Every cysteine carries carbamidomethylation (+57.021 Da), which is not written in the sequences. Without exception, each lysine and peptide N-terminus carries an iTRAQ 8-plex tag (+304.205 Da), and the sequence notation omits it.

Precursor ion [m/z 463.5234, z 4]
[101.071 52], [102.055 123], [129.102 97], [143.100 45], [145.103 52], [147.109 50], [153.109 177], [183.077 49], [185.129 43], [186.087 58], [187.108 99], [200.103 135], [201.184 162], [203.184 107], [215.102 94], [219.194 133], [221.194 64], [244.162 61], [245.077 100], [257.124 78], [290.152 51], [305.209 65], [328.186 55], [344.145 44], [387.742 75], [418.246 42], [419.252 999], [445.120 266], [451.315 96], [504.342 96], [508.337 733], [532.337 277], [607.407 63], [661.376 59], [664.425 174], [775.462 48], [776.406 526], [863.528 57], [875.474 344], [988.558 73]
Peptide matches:
1) NIEDVIAQGVGK, probability 99%
Modifications: only the fixed ones
Monoisotopic mass: 1850.0723 Da
Precursor mass error: -4.2 ppm
Intensity explained: 76%
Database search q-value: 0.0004
Residues the ladder does not order: A7-Q8
Explained peaks: {"imm. Q": 101.07, "imm. E": 102.06, "int IA": 185.13, "int QG": 186.09, "int DV-CO": 187.11, "int AQ": 200.10, "int DV": 215.10, "int ED": 245.08, "int AQG": 257.12, "cleaved tag": 305.21, "int DVI": 328.19, "int EDV": 344.15, "b1": 419.25, "y1": 451.32, "a2": 504.34, "y2": 508.34, "b2": 532.34, "y3": 607.41, "b3": 661.38, "y4": 664.43, "y5-NH3": 775.46, "b4": 776.41, "y6": 863.53, "b5": 875.47, "b6": 988.56}

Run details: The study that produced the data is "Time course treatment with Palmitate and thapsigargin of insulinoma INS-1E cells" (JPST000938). The sample was sourced from Rattus rattus. Recorded for this sample: material: INS-1E insulinoma cells; strain: INS-1E. The enzyme used for digestion was trypsin. The instrument in this experiment was LTQ Orbitrap Velos; ions were fragmented by HCD.